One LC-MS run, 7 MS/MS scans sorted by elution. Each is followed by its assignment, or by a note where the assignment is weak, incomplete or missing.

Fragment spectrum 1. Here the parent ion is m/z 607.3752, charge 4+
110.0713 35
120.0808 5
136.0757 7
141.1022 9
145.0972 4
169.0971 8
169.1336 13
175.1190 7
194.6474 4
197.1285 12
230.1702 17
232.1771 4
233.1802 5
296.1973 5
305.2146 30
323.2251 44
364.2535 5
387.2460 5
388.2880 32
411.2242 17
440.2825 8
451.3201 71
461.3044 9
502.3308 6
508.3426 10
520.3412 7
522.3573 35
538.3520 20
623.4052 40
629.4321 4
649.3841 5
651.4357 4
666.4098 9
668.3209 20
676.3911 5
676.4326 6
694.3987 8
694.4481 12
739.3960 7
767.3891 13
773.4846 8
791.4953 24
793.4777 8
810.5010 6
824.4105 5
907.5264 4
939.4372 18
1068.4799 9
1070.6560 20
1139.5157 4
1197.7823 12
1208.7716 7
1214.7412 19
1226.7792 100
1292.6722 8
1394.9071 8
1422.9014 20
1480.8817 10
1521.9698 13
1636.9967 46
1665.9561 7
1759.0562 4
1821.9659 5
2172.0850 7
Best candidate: (+304.21)-KSSSVK(+304.21)PVVDPATAK(+304.21)
Estimated confidence: 75%
Could also be: K(+304.21)SSSVK(+304.21)PVVDPATAK(+304.21) (25%)
The peaks do not settle the modification site.
Observed mass: 2425.472 Da
Assigned peaks (first sequence): y1 (451.3201), y2 (522.3573), y3 (623.4052), y4 (694.4481), y5 (791.4953), b2 (520.3412), b5 (793.4777), y4-H2O (676.4326), y5-H2O (773.4846), y5-H2O++ (387.2460), b2-H2O (502.3308), b4-H2O (676.3911), int. PVV (296.1973), int. PVVD (411.2242), int. VK(+304.21)P (629.4321), tag ion (305.2146)

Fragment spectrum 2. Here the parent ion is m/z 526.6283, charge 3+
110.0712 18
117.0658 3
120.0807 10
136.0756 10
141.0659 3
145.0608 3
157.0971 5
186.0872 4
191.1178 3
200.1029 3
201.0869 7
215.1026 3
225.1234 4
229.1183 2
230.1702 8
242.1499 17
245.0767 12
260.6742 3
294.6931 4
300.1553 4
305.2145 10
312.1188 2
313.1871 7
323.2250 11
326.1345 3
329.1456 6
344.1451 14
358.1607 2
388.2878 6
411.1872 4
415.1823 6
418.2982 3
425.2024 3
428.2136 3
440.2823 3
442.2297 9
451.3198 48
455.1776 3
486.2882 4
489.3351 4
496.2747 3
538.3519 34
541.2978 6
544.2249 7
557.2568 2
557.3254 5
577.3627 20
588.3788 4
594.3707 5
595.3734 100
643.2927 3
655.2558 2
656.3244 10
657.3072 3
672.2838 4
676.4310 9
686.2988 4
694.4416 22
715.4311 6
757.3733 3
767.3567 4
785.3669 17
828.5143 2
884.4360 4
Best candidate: LQAEVDEVVGSK(+304.21)
Estimated confidence: 99%
Calculated mass: 1576.8633 Da | Share of listed intensity explained: 73% | Backbone bonds with an ion: 10 of 11 | Observed mass: 1576.863 Da
Assigned peaks: y1 (451.3198), y2 (538.3519), y3 (595.3734), y4 (694.4416), b2 (242.1499), b3 (313.1871), b4 (442.2297), b5 (541.2978), b6 (656.3244), b7 (785.3669), b8 (884.4360), y2-H2O++ (260.6742), y3-H2O (577.3627), y4-H2O (676.4310), b2-NH3 (225.1234), b4-NH3 (425.2024), b7-H2O (767.3567), a7 (757.3733), int. GS-CO (117.0658), int. GS (145.0608), int. VG (157.0971), int. QA (200.1029), int. AE (201.0869), int. VD (215.1026), int. EV (229.1183), int. DE (245.0767), int. AEV (300.1553), int. EVD-H2O (326.1345), int. QAE (329.1456), int. EVD (344.1451), int. AEVD (415.1823), int. QAEV (428.2136), tag ion (305.2145)

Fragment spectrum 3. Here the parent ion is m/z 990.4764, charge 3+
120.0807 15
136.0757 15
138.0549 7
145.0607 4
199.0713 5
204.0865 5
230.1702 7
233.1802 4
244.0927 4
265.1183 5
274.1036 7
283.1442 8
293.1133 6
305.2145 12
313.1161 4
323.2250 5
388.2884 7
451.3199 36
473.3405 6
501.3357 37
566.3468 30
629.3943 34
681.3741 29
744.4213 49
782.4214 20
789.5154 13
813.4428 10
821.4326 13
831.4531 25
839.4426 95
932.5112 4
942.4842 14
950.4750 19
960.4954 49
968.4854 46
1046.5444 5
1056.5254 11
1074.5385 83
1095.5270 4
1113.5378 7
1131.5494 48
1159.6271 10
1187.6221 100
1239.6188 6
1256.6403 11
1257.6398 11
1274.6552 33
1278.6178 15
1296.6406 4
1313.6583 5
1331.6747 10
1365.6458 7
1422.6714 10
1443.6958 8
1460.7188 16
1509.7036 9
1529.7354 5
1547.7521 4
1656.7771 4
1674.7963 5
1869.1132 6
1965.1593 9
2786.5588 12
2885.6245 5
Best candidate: (+304.21)-PVQDSENLSGESGSFYEGTDDK(+304.21)
Estimated confidence: 99%
Calculated mass: 2968.4071 Da | Share of listed intensity explained: 89% | Backbone bonds with an ion: 20 of 21 | Observed mass: 2968.407 Da
Assigned peaks: y1 (451.3199), y2 (566.3468), y3 (681.3741), y4 (782.4214), y5 (839.4426), y6 (968.4854), y7 (1131.5494), y8 (1278.6178), y9 (1365.6458), y10 (1422.6714), y11 (1509.7036), b2 (501.3357), b3 (629.3943), b4 (744.4213), b5 (831.4531), b6 (960.4954), b7 (1074.5385), b8 (1187.6221), b9 (1274.6552), b10 (1331.6747), b11 (1460.7188), b12 (1547.7521), y5-H2O (821.4326), y6-H2O (950.4750), y7-H2O (1113.5378), b5-H2O (813.4428), b6-H2O (942.4842), b7-H2O (1056.5254), b9-H2O (1256.6403), b10-H2O (1313.6583), b11-NH3 (1443.6958), b12-H2O (1529.7354), a2 (473.3405), a7 (1046.5444), a8 (1159.6271), int. SG (145.0607), int. QD (244.0927), int. YE-CO (265.1183), int. SGE (274.1036), int. YE (293.1133), immonium F (120.0807), immonium Y (136.0757), tag ion (305.2145), b9-H2O 13C (1257.6398)

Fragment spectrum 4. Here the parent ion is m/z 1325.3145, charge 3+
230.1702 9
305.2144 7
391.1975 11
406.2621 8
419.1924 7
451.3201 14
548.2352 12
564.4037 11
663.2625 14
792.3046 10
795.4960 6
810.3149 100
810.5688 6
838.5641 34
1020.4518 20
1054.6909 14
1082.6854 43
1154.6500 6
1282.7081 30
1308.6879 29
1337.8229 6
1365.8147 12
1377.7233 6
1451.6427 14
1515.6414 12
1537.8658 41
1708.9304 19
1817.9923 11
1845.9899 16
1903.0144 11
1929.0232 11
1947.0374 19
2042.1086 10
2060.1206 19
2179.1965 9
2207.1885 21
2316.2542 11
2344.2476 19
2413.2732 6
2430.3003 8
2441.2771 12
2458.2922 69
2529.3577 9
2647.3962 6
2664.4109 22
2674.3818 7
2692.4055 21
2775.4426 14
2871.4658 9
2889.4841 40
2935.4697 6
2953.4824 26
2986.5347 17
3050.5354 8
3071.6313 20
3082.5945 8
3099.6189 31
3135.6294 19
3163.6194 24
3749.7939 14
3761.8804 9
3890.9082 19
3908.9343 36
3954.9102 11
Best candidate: (+304.21)-TK(+304.21)PFPWGDGNHTLFHNPHM(+15.99)NPLPTGYEDE as its M+1 isotope
Estimated confidence: 90%
Calculated mass: 3971.9187 Da | Share of listed intensity explained: 76% | Backbone bonds with an ion: 16 of 28 | Observed mass: 3972.922 Da (M+1 peak)
Assigned peaks: y7 (810.3149), y9 (1020.4518), y13 (1515.6414), b1 (406.2621), b2 (838.5641), b4 (1082.6854), b6 (1365.8147), b8 (1537.8658), b10 (1708.9304), b11 (1845.9899), b12 (1947.0374), b13 (2060.1206), b14 (2207.1885), b15 (2344.2476), b16 (2458.2922), b18 (2692.4055), b20 (2953.4824), b21 (3050.5354), b22 (3163.6194), y7-H2O (792.3046), y13-CH4SO (1451.6427), b12-H2O (1929.0232), b13-H2O (2042.1086), b16-NH3 (2441.2771), b18-H2O (2674.3818), b19-CH4SO (2775.4426), b20-CH4SO (2889.4841), b20-H2O (2935.4697), b21-CH4SO (2986.5347), b22-CH4SO (3099.6189), b28-CH4SO (3761.8804), a2 (810.5688), a4 (1054.6909), a6 (1337.8229), a11 (1817.9923), a14 (2179.1965), a15 (2316.2542), a16 (2430.3003), a18 (2664.4109), a22 (3135.6294), int. PTGY (419.1924), int. PTGYE (548.2352), int. PTGYED (663.2625), tag ion (305.2144)

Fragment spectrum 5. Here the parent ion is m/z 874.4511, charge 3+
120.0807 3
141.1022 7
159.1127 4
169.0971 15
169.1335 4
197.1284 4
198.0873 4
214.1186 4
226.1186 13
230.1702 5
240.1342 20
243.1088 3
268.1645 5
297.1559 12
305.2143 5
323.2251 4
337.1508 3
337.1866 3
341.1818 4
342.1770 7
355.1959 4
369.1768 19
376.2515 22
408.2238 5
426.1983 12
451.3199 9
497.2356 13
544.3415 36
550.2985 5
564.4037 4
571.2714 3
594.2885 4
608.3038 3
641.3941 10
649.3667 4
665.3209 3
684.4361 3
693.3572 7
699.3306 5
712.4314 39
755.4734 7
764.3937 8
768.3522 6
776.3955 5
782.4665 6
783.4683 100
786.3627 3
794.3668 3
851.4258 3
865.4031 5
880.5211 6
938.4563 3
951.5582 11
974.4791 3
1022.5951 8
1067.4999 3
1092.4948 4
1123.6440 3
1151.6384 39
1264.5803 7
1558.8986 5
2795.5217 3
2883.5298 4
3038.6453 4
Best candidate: (+304.21)-APAPAAPAAEPQAEAPVASSEQSVA
Estimated confidence: 90%
Calculated mass: 2620.3305 Da | Share of listed intensity explained: 74% | Backbone bonds with an ion: 10 of 24 | Observed mass: 2620.331 Da
Assigned peaks: y10 (974.4791), b1 (376.2515), b3 (544.3415), b4 (641.3941), b5 (712.4314), b6 (783.4683), b7 (880.5211), b8 (951.5582), b9 (1022.5951), b10 (1151.6384), a5 (684.4361), a6 (755.4734), a10 (1123.6440), int. PA-CO (141.1022), int. PA (169.0971), int. PV-CO (169.1335), int. PV (197.1284), int. PQ (226.1186), int. APA (240.1342), int. APV (268.1645), int. PQA (297.1559), int. PAPA (337.1866), int. PVAS (355.1959), int. PAAE (369.1768), int. PAPAA (408.2238), int. AEPQ (426.1983), int. PQAEA (497.2356), int. PVASSE (571.2714), int. PAAEPQ (594.2885), tag ion (305.2143)

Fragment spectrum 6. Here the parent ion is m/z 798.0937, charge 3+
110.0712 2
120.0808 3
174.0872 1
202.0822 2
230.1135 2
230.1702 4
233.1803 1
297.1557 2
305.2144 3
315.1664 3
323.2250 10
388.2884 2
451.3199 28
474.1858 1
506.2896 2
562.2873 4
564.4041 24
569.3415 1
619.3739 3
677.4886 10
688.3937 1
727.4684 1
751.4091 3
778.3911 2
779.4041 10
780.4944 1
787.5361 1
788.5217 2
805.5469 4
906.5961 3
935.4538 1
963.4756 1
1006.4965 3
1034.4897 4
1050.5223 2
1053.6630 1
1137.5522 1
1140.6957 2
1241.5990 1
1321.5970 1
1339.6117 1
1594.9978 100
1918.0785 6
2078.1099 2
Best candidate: (+304.21)-NSLC(+57.02)PSSSN(+0.98)SFTQLLK(+304.21)
Estimated confidence: 99%
Calculated mass: 2391.2601 Da | Share of listed intensity explained: 40% | Backbone bonds with an ion: 12 of 15 | Observed mass: 2391.259 Da
Assigned peaks: y1 (451.3199), y2 (564.4041), y3 (677.4886), y4 (805.5469), y5 (906.5961), y6 (1053.6630), y7 (1140.6957), b2 (506.2896), b3 (619.3739), b4 (779.4041), b7 (1050.5223), b8 (1137.5522), b10 (1339.6117), y4-H2O (787.5361), y4-NH3 (788.5217), b10-H2O (1321.5970), a4 (751.4091), int. PSSSN(+0.98) (474.1858), immonium F (120.0808), tag ion (305.2144)

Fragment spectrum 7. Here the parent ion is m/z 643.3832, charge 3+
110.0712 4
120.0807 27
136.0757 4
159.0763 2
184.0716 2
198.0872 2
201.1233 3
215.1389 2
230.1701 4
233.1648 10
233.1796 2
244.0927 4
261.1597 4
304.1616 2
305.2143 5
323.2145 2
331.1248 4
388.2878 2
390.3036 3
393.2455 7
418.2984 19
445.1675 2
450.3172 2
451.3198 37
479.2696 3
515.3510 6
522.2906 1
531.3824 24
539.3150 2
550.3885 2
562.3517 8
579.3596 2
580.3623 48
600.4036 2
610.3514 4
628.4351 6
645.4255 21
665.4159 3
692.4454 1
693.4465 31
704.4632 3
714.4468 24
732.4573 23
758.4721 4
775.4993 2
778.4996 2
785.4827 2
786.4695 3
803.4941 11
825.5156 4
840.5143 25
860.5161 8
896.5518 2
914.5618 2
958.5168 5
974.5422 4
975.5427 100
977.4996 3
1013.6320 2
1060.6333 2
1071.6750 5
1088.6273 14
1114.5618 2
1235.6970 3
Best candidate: (+304.21)-LINSAGDIFLEK(+304.21)
Estimated confidence: 99%
Calculated mass: 1927.1276 Da | Share of listed intensity explained: 82% | Backbone bonds with an ion: 11 of 11 | Observed mass: 1927.128 Da
Assigned peaks: y1 (451.3198), y2 (580.3623), y3 (693.4465), y4 (840.5143), b1 (418.2984), b2 (531.3824), b3 (645.4255), b4 (732.4573), b5 (803.4941), b6 (860.5161), b7 (975.5427), b8 (1088.6273), b9 (1235.6970), y2-H2O (562.3517), b4-H2O (714.4468), b5-H2O (785.4827), b5-NH3 (786.4695), b7-NH3 (958.5168), a1 (390.3036), a4 (704.4632), a5 (775.4993), a8 (1060.6333), int. SA (159.0763), int. IF-CO (233.1648), int. AGD (244.0927), int. IF (261.1597), int. SAGD (331.1248), immonium F (120.0807), tag ion (305.2143)

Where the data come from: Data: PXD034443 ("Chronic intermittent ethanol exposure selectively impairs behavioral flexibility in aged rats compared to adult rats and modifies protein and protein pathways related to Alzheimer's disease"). The sample material stems from Rattus norvegicus. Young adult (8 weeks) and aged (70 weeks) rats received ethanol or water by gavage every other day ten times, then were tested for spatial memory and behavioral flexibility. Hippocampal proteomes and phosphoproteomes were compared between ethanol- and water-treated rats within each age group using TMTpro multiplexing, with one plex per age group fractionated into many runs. Recorded for this sample: material: hippocampus; time: young adult (8 weeks old at start); tmt mix: ethanol gavage and water gavage rats; fraction: 9. Proteins were cut into peptides with trypsin. MS instrument: Q Exactive HF.